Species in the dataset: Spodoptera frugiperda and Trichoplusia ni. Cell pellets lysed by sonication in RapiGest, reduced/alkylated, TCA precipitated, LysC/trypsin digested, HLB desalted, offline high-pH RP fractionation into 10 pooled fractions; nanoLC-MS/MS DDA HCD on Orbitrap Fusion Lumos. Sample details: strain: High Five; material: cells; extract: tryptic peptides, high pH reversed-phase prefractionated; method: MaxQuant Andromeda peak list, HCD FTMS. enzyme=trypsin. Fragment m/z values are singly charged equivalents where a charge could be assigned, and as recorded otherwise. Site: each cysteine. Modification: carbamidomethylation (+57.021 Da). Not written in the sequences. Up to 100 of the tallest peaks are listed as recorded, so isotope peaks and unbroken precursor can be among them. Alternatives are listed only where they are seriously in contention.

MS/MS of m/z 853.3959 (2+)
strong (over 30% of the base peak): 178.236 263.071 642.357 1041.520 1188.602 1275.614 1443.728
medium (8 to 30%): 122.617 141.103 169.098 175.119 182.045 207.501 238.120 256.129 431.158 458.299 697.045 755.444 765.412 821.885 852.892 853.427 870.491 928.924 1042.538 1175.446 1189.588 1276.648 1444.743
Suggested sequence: DM(+15.99)PASFGNDLPAEGLR
Chance of being right: 90%
Other possibilities: none in contention
Modified residues: oxidation on M2; Monoisotopic mass: 1704.7777 Da; Mass error: -0.3 ppm; Bonds covered: 7 of 15; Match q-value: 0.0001; Protein match: RING-type E3 ubiquitin transferase (LOC113493052, A0A7E5VEF0); Residues: 37-52; Precursor neutral mass: 1704.777 Da
Explained peaks: 175.119 -> y1; 642.357 -> y6; 755.444 -> y7; 1041.520 -> y10; 1188.602 -> y11; 1275.614 -> y12; 1443.728 -> y14; 263.071 -> b2; 431.158 -> b4; 141.103 -> internal PA-CO; 169.098 -> internal PA; 238.120 -> internal PAS-H2O; 256.129 -> internal PAS; 1444.743 -> y14 13C